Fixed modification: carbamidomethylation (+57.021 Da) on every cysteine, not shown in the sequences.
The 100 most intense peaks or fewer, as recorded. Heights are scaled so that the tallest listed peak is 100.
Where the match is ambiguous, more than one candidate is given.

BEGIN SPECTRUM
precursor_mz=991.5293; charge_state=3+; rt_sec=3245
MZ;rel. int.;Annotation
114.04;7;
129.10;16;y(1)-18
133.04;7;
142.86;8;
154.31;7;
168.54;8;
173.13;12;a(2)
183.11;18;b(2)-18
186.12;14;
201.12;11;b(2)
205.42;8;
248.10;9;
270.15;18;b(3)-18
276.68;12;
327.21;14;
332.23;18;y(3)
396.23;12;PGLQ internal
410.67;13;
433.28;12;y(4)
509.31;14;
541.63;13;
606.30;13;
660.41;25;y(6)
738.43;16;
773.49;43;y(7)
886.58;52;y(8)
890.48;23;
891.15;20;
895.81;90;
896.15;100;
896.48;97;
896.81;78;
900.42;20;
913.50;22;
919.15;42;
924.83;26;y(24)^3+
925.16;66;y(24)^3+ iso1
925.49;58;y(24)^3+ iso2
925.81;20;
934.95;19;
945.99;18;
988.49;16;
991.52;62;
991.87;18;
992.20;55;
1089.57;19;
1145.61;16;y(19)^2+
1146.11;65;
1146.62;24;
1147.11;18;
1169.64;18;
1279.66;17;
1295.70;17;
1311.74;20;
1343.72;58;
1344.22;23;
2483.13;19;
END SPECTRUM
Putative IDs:
- ISSPGLQLWTHYDVM[+15.9949]DNLLIQVTGKK, strong, 90%
Mods: oxidation on M15
Elemental formula: C134H214N34O40S
Calculated mass: 2971.5477 Da
Mass error: +6.2 ppm
Cleavages seen: 7 of 25
Order not shown by the fragments: I1-S2, S3-Q7, L8-L18, Q21-V22, G24-K26

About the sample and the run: Species: Homo sapiens. Digested with trypsin. MS/MS fragmentation: HCD.